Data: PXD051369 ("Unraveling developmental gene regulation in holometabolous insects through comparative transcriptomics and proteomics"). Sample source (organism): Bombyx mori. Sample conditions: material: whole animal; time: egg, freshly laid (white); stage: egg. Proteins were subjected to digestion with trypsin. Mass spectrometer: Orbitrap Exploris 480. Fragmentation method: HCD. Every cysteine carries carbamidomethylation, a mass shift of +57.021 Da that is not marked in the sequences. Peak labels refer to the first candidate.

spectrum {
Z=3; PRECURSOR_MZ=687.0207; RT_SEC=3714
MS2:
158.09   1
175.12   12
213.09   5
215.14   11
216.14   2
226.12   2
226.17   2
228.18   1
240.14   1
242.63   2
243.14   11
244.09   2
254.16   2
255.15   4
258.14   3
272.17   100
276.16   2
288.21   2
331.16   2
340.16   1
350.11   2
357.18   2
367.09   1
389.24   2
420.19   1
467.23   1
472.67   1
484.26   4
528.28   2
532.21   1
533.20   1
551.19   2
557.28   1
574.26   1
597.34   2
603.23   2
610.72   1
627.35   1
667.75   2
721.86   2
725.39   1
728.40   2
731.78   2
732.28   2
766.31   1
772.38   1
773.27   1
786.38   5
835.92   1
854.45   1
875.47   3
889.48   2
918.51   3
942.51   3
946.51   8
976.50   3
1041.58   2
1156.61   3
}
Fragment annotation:
- 276.16: y2
- 389.24: y3
- 889.48: y8
- 976.50: y9
- 557.28: y10++
- 528.28: b4
- 627.35: b5
- 728.40: b6
- 875.47: b7
- 946.51: b8
- 721.86: b13++
- 786.38: b14++
- 835.92: b15++
- 258.14: y2-H2O
- 918.51: a8
Top hit: LREEVTFAHSSANEVLEK 0.99
Modifications: none; Molecular formula: C89H143N25O31; Error: +1.0 ppm; Explained intensity: 17%; Backbone bonds with an ion: 11 of 17; Protein match: Protein disulfide-isomerase (erp57, Q587N3); Protein positions: 175-192; Measured neutral mass: 2058.040 Da; Order not shown by the fragments: L1-E4, S11-N13, E17-K18